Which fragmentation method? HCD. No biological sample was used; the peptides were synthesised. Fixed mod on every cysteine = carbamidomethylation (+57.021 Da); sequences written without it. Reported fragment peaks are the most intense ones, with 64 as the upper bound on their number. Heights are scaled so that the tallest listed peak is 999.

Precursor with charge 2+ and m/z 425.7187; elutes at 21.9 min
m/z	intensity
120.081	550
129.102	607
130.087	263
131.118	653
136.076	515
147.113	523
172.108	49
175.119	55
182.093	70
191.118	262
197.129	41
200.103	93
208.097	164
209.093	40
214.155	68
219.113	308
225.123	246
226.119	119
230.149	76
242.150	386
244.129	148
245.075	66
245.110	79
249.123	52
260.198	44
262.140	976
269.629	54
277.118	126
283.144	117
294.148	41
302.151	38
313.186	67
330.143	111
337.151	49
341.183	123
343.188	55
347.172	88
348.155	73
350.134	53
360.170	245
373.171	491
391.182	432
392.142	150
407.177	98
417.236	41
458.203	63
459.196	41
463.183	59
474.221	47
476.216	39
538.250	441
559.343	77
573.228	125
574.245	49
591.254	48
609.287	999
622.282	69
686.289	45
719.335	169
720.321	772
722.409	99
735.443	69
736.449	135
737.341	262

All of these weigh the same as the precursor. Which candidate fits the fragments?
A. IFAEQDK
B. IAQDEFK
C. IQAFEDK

It is C, IQAFEDK. Ion types: b and y; matched: 3 for A, 5 for B and 9 for C.

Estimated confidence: 99%
Peak labels:
y1 147.113
y2 262.140
y3 391.182
y4 538.250
y4²⁺ 269.629
y5 609.287
y6 737.341
b2 242.150
b3 313.186
y1-H2O 129.102
y1-NH3 130.087
y2-H2O 244.129
y2-NH3 245.110
y3-H2O 373.171
y6-H2O 719.335
y6-NH3 720.321
y6-H2O²⁺ 360.170
b2-NH3 225.123
a2 214.155
int. QA-CO 172.108
int. AF-CO 191.118
int. QA 200.103
int. AF 219.113
int. ED 245.075
int. FE-CO 249.123
int. FE 277.118
int. AFE-H2O 330.143
int. QAF 347.172
int. AFE 348.155
int. FED 392.142
int. AFED 463.183
int. QAFE 476.216
F immonium 120.081